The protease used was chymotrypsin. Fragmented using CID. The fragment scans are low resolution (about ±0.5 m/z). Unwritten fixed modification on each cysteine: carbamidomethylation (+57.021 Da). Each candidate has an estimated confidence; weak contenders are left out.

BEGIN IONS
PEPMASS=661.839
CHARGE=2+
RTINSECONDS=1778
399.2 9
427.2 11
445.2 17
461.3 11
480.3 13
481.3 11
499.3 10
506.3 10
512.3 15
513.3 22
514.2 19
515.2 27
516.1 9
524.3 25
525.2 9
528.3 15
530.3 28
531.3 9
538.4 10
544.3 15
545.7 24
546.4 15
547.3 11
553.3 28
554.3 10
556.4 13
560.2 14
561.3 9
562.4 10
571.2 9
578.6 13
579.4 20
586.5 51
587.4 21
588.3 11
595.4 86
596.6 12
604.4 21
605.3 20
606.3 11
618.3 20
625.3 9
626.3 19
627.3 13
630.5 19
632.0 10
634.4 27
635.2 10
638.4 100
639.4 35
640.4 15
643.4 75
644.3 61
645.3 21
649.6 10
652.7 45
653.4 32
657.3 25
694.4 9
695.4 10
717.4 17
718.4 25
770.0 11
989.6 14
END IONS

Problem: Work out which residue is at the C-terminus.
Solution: D, aspartate.

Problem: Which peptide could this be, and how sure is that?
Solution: ARNPNLPPETVD
Match confidence: 0.99

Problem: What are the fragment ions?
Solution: y5 560.2, y6 657.3, b5 553.3, b9 989.6, b11^2 595.4, p-H2O^2 652.7, b5 M+1 554.3

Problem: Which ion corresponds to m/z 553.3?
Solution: The ion b5 gives the peak at m/z 553.3; it corresponds to the first 5 residues (ARNPN), charge 1+.

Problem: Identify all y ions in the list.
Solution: y5 and y6.